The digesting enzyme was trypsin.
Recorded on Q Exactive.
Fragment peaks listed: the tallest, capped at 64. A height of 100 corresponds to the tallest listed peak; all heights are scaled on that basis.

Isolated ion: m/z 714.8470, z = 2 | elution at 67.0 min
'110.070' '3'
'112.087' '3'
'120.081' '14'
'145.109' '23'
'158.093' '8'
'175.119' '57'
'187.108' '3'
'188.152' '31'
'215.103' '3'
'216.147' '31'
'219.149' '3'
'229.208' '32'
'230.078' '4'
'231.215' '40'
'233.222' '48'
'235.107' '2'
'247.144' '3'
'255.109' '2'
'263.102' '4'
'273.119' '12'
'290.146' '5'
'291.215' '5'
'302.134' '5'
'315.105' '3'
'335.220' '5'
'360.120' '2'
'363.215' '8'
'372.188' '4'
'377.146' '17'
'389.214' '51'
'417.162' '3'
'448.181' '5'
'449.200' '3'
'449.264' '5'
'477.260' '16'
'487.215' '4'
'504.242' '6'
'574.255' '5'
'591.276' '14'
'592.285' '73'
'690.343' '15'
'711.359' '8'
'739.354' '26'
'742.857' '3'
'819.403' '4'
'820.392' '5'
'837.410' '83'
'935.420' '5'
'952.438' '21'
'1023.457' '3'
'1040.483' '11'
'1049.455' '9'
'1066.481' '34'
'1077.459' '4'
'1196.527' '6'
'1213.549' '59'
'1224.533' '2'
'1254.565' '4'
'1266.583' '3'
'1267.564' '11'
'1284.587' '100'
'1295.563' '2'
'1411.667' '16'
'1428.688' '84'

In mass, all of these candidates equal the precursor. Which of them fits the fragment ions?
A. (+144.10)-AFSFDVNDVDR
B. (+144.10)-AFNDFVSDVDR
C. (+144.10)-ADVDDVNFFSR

B ((+144.10)-AFNDFVSDVDR). b and y ions matched in the spectrum: 10 for A, 16 for B and 4 for C.

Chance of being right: 99%
Fragment ions: 175.119 (y1), 290.146 (y2), 389.214 (y3), 504.242 (y4), 591.276 (y5), 690.343 (y6), 837.410 (y7), 952.438 (y8), 1066.481 (y9), 1213.549 (y10), 216.147 (b1), 363.215 (b2), 477.260 (b3), 592.285 (b4), 739.354 (b5), 1040.483 (b8), 158.093 (y1-NH3), 273.119 (y2-NH3), 372.188 (y3-NH3), 487.215 (y4-NH3), 819.403 (y7-H2O), 820.392 (y7-NH3), 935.420 (y8-NH3), 1049.455 (y9-NH3), 1196.527 (y10-NH3), 1023.457 (b8-NH3), 188.152 (a1), 335.220 (a2), 449.264 (a3), 711.359 (a5), 1428.688 (precursor), 187.108 (int VS), 215.103 (int DV), 219.149 (int FV-CO), 230.078 (int ND), 235.107 (int DF-CO), 247.144 (int FV), 263.102 (int DF), 302.134 (int VSD), 377.146 (int FND), 417.162 (int SDVD), 449.200 (int DFVS), 112.087 (Imm-R-NH3), 120.081 (Imm-F), 145.109 (intact tag)